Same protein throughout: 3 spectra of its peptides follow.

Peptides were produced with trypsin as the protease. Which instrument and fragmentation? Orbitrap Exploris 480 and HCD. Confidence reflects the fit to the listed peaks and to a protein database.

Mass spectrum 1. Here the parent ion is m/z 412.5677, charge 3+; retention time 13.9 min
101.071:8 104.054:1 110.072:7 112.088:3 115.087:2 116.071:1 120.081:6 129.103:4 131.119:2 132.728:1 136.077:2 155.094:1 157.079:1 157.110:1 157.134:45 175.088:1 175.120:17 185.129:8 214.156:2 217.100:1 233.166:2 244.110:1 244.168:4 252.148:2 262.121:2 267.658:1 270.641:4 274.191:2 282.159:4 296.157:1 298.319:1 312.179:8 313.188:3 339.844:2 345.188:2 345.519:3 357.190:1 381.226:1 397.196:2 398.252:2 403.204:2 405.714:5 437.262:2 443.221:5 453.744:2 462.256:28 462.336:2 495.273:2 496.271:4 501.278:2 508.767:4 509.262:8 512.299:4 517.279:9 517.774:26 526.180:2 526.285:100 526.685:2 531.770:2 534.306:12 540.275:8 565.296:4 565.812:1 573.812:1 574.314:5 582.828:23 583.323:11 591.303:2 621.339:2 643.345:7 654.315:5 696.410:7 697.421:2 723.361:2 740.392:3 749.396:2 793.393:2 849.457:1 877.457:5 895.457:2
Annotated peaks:
175.12 → y1 +R
312.18 → y2 +H
443.22 → y3 +M
540.28 → y4 +P
270.64 → y4++
654.32 → y5 +N
405.71 → y6++ +R
462.26 → y7++ +L
526.29 → y8++ +Q
582.83 → y9++ +L
185.13 → b2 +AL
313.19 → b3 +Q
696.41 → b6 +LRN
157.11 → y1-H2O
793.39 → y6-NH3
397.20 → y6-NH3++
517.77 → y8-NH3++
574.31 → y9-NH3++
296.16 → b3-NH3
157.13 → a2
398.25 → int. QLR
512.30 → int. QLRN
101.07 → imm. Q
104.05 → imm. M
110.07 → imm. H
112.09 → imm. R-NH3
First choice: ALQLRNPMHR
Conf.: 0.99
Also possible: none

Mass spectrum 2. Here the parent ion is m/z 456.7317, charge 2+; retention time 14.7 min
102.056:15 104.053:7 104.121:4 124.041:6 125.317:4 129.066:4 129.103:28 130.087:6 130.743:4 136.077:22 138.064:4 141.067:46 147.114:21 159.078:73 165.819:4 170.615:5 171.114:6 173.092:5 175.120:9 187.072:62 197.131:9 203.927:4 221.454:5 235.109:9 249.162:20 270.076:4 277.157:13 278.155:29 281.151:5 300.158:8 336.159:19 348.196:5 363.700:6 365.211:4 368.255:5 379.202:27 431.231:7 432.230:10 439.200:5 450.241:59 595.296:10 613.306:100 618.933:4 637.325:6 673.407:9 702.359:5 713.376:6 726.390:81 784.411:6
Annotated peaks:
147.11 → y1 +K
278.16 → y2 +M
379.20 → y3 +T
450.24 → y4 +A
613.31 → y5 +Y
726.39 → y6 +I
363.70 → y6++
187.07 → b2 +GE
300.16 → b3 +I
129.10 → y1-H2O
130.09 → y1-NH3
432.23 → y4-H2O
595.30 → y5-H2O
159.08 → a2
173.09 → int. AT
235.11 → int. YA
249.16 → int. IY-CO
277.16 → int. IY
336.16 → int. YAT
348.20 → int. IYA
102.06 → imm. E
104.05 → imm. M
136.08 → imm. Y
First choice: GEIYATMK
Conf.: 0.99
Also possible: none

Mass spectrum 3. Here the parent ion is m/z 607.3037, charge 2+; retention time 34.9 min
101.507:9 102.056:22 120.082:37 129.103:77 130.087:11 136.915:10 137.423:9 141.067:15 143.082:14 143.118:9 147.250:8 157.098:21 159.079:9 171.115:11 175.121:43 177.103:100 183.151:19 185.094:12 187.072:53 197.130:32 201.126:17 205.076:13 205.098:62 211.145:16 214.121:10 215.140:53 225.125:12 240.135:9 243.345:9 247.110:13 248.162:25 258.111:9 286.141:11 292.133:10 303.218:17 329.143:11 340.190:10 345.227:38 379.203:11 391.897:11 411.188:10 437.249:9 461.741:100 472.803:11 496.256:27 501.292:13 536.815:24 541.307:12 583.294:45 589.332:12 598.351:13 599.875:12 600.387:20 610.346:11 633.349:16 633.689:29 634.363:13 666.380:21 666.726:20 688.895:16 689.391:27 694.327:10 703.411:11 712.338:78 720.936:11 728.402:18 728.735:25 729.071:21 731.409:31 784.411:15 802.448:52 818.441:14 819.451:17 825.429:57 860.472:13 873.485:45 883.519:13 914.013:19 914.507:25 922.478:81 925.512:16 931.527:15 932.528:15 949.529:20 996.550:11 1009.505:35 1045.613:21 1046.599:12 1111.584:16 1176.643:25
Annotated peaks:
248.16 → y2 +TK
379.20 → y3 +M
583.29 → y5 +GF
712.34 → y6 +E
825.43 → y7 +L
922.48 → y8 +P
461.74 → y8++
1009.51 → y9 +S
205.10 → b2 +GF
292.13 → b3 +S
129.10 → y1-H2O
130.09 → y1-NH3
694.33 → y6-H2O
496.26 → y9-H2O++
177.10 → a2
340.19 → int. PLE
102.06 → imm. E
120.08 → imm. F
First choice: GFSPLEGFMTK
Conf.: 0.99
Also possible: none

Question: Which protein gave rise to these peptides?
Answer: sulfate adenylyltransferase (sat, A0A4P6HMC6, Solidesulfovibrio carbinolicus).

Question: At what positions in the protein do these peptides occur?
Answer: GFSPLEGFMTK (53-63), GEIYATMK (109-116), ALQLRNPMHR (210-219).

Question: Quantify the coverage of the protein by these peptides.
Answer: The peptides include 29 of the 430 residues of the protein (7%).